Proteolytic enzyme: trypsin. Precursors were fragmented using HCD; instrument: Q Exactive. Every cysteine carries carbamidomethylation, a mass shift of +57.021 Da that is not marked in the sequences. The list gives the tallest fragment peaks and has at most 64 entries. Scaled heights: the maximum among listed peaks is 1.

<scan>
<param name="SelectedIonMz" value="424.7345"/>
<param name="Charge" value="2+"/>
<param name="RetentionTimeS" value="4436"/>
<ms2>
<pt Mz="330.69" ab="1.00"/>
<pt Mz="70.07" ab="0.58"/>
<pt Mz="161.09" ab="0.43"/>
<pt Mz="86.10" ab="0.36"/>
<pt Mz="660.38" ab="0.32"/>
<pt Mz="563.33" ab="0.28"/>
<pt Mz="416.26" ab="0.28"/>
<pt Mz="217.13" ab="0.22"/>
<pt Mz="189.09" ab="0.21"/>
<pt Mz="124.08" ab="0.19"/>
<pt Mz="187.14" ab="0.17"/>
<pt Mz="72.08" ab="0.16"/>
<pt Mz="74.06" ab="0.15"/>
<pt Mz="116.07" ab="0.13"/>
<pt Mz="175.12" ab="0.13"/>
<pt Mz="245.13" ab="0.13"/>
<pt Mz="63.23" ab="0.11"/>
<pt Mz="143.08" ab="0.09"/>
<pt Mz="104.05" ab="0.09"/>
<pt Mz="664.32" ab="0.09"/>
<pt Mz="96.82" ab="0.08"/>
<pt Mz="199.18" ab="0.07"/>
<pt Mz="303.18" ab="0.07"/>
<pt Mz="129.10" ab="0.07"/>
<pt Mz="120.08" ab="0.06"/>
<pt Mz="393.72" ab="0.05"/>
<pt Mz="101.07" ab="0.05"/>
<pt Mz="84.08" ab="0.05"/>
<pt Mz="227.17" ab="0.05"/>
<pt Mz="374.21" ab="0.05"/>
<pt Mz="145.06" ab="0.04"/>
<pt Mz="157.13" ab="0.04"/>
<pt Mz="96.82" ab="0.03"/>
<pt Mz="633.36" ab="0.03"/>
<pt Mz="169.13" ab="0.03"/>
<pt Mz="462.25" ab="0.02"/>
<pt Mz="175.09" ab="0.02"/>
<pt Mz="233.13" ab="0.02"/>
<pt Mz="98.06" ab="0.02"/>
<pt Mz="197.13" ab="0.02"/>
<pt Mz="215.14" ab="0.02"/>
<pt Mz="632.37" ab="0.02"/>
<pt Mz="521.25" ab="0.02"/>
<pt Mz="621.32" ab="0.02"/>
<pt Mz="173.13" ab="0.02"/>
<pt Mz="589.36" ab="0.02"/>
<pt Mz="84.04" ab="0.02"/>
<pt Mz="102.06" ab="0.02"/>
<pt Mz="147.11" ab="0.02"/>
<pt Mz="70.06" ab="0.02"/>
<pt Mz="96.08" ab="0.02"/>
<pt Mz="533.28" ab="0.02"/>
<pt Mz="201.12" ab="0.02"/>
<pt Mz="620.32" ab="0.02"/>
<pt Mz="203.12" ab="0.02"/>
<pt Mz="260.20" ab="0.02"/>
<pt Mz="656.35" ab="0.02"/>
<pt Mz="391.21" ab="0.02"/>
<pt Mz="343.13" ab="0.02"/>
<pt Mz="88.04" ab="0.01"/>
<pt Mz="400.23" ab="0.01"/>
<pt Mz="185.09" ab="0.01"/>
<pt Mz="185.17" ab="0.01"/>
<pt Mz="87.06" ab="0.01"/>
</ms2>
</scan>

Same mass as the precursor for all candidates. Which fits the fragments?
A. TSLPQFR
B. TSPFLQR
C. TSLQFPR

Option B.

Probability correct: 99%
Peak labels: y1 at 175.12; y2 at 303.18; y3 at 416.26; y4 at 563.33; y5 at 660.38; y5(2+) at 330.69; y6(2+) at 374.21; b2 at 189.09; a1 at 74.06; a2 at 161.09; int(SP) at 185.09; int(PF-CO) at 217.13; int(PF) at 245.13; immonium P at 70.07; immonium Q-NH3 at 84.04; immonium L/I at 86.10; immonium Q at 101.07; immonium F at 120.08